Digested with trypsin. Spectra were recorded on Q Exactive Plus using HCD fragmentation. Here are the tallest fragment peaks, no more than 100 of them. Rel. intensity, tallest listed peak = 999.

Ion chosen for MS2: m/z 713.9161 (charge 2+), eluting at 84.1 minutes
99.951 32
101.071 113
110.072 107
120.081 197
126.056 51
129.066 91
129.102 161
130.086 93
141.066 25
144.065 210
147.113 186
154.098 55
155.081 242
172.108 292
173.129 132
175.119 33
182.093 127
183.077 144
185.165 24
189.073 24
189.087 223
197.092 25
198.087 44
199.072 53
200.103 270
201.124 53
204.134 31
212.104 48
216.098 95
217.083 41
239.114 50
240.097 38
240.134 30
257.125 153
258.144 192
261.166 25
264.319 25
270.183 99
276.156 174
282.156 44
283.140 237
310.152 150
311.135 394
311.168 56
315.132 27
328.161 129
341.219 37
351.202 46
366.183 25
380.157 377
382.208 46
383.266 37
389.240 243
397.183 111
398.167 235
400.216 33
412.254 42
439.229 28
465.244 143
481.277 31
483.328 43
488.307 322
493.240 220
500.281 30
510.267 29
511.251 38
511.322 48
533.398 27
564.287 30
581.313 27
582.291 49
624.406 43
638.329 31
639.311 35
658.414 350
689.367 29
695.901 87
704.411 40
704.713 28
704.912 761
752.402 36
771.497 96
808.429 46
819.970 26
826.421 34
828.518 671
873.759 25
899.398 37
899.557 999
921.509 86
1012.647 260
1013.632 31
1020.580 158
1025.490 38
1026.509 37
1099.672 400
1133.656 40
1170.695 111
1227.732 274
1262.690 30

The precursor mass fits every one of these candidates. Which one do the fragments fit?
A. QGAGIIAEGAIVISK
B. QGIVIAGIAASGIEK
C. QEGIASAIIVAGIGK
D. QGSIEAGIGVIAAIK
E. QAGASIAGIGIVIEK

The answer is E. b and y ions matched: 3 for A, 4 for B, 3 for C, 1 for D and 14 for E.

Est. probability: 99%
Peak assignments:
101.071  a1
129.066  internal AG
129.102  y1-H2O
130.086  y1-NH3
147.113  y1
172.108  a2
173.129  internal SI-CO
182.093  b2-H2O
183.077  b2-NH3
198.087  internal GAS-H2O
200.103  b2
201.124  internal SI
216.098  internal GAS
239.114  b3-H2O
240.097  b3-NH3
257.125  b3
258.144  y2-H2O
270.183  internal GIV
276.156  y2
310.152  b4-H2O
311.135  b4-NH3
328.161  b4
341.219  internal GIGI
383.266  internal IGIV
389.240  y3
397.183  b5-H2O
398.167  b5-NH3
488.307  y4
510.267  b6-H2O
511.251  b6-NH3
582.291  b7-NH3
638.329  b8-H2O
639.311  b8-NH3
658.414  y6
704.912  p-H2O^2+
771.497  y7
808.429  b10-H2O
828.518  y8
899.557  y9
921.509  b11-H2O
1012.647  y10
1020.580  b12-H2O
1099.672  y11
1227.732  y13